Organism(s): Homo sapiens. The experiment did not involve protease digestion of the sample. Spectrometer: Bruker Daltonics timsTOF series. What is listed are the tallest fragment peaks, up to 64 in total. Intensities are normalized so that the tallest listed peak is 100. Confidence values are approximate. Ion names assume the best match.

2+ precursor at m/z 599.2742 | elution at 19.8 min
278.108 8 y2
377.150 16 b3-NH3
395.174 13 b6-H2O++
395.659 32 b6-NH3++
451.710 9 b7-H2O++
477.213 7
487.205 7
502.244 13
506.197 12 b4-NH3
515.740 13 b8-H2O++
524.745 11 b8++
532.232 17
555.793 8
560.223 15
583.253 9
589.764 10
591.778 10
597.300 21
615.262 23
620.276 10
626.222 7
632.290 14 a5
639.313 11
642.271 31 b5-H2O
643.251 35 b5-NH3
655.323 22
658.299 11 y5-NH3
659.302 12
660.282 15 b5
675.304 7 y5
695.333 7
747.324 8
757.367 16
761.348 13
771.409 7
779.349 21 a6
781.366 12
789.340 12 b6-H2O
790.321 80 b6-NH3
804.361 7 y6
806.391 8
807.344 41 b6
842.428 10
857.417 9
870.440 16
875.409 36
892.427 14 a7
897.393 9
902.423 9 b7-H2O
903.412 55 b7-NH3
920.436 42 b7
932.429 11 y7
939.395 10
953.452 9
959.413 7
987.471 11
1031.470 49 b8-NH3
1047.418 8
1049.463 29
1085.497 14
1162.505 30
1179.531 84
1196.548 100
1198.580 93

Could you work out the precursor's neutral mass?
Neutral mass: 1196.534 Da; formula: (m/z − 1.00728) × 2.

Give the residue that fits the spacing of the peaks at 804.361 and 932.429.
gap=128.068; residue=glutamine (Q); residue mass=128.059

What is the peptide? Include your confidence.
- QHQEHFIQM: confident